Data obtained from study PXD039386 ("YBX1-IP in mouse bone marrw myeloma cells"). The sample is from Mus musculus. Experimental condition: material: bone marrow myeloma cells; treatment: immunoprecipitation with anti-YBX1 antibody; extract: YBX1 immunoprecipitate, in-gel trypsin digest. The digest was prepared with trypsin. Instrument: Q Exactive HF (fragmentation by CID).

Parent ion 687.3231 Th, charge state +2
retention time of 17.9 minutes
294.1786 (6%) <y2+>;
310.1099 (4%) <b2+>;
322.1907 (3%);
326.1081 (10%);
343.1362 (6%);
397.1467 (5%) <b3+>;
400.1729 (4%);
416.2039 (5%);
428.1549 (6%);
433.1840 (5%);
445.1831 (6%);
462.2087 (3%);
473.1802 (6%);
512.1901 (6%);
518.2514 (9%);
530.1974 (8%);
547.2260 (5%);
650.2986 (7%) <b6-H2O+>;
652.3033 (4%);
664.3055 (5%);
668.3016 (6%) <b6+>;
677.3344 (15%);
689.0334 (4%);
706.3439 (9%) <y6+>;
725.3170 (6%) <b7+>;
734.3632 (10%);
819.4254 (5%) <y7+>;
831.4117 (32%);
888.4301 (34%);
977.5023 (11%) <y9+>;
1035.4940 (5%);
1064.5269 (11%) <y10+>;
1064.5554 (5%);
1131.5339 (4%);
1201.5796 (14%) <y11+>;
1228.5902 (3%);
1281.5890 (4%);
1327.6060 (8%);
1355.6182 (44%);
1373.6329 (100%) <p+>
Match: (cam)-DHSGTLGPEEFK
Reliability: tentative
Competing matches: DH(cam)SGTLGPEEFK - speculative; D(cam)HSGTLGPEEFK - speculative
These differ only in where the modification sits.
Neutral mass: 1372.632 Da